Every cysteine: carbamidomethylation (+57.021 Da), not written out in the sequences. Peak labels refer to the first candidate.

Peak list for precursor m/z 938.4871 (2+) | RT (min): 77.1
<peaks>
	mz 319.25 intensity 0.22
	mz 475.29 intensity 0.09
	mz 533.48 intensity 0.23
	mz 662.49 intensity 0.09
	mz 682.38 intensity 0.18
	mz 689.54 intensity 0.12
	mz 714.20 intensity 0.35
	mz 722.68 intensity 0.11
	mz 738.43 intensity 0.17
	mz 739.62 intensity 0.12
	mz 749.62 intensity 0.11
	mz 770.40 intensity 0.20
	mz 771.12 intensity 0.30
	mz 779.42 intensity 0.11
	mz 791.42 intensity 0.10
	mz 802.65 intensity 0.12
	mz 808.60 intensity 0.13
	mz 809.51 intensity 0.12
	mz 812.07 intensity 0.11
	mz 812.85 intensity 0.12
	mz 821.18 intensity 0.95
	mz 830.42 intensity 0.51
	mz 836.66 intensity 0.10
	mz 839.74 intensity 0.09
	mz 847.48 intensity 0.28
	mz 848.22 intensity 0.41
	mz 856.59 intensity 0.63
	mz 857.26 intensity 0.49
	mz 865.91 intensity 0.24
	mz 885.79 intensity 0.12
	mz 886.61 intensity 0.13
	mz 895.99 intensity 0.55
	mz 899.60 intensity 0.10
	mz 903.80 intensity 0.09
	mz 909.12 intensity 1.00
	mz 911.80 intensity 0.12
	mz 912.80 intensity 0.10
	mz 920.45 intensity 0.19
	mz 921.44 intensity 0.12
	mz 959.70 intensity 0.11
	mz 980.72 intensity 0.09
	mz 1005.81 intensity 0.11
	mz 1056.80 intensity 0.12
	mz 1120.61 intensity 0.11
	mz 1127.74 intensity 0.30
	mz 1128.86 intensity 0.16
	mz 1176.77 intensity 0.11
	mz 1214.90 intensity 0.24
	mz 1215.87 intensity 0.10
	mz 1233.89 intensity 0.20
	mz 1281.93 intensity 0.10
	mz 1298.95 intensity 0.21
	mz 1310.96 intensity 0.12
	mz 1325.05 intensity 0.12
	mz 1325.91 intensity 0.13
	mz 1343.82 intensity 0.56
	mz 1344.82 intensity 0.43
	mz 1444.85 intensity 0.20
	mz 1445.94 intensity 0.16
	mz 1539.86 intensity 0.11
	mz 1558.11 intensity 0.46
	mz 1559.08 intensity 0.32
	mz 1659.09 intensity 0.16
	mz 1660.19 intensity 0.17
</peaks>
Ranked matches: unidentified

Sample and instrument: Source organism: Mus musculus. The digesting enzyme was trypsin. Mass spectrometer: LTQ Orbitrap Elite. Fragmentation method: CID. Fragment tolerance: 0.5 m/z.